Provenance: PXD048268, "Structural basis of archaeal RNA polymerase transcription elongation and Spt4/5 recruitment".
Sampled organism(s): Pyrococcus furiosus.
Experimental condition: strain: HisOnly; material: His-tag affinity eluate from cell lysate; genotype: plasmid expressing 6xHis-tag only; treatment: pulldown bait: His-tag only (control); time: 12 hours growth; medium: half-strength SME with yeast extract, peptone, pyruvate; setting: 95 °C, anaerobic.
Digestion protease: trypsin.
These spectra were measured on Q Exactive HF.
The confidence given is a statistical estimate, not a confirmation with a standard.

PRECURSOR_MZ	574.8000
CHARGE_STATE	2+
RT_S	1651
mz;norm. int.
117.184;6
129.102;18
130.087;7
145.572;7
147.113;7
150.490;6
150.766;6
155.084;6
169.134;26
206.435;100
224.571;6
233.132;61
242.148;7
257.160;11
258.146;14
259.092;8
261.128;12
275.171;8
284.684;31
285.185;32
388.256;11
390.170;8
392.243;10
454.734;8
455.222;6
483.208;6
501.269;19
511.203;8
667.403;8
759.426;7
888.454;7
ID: M[+15.9949]LEEEILQK
Probability: 0.99
Mods: oxidation on M1
Calculated mass: 1147.5795 Da
Mass error: +5.2 ppm
Matched intensity: 34%
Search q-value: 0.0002
From protein: HTH-type sugar sensing transcriptional regulator TrmBL1 (trmBL1, Q8U4G4)
Residues: 1-9
Protein's organism: Pyrococcus furiosus
Precursor neutral mass: 1147.585 Da
Order not fixed by the main ion series: M1-L2, E4-I6
Fragment matches: {"129.10": "y1-H2O", "130.09": "y1-NH3", "147.11": "y1", "233.13": "a2", "257.16": "y2-H2O", "258.15": "y2-NH3", "261.13": "b2", "275.17": "y2", "388.26": "y3", "390.17": "b3", "759.43": "y6"}